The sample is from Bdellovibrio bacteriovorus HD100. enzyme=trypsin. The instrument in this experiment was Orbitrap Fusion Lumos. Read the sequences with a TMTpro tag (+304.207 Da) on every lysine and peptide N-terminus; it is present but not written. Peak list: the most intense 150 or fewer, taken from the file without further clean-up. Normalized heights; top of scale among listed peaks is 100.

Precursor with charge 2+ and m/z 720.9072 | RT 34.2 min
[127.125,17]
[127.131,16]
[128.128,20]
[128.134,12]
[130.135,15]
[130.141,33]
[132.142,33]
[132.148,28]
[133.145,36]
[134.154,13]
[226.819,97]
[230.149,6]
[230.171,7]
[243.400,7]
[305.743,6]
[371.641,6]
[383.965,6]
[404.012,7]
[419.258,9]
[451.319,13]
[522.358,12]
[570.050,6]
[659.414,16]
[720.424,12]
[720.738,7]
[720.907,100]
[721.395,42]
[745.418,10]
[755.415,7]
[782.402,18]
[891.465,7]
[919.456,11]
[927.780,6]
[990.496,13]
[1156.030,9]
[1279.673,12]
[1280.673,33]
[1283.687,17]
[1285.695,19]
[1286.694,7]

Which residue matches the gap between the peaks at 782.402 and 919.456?
Here the gap is 137.054, a match for histidine (H) with its residue mass of 137.059.

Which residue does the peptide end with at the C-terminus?
Residue: lysine (K).

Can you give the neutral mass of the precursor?
A neutral mass of 1439.800 Da follows from (m/z − 1.00728) × 2.

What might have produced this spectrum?
NYAEHAK
Reliability: 0.95

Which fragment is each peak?
451.319 = y(1), 522.358 = y(2), 659.414 = y(3), 419.258 = b(1), 782.402 = b(4), 919.456 = b(5), 990.496 = b(6), 891.465 = a(5), 720.907 = prec++, 127.125 = reporter, 127.131 = reporter, 128.128 = reporter, 128.134 = reporter, 130.135 = reporter, 130.141 = reporter, 132.142 = reporter, 132.148 = reporter, 133.145 = reporter, 134.154 = reporter

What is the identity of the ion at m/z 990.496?
m/z 990.496 is labelled b(6), which refers to the first 6 residues (NYAEHA), charge 1+.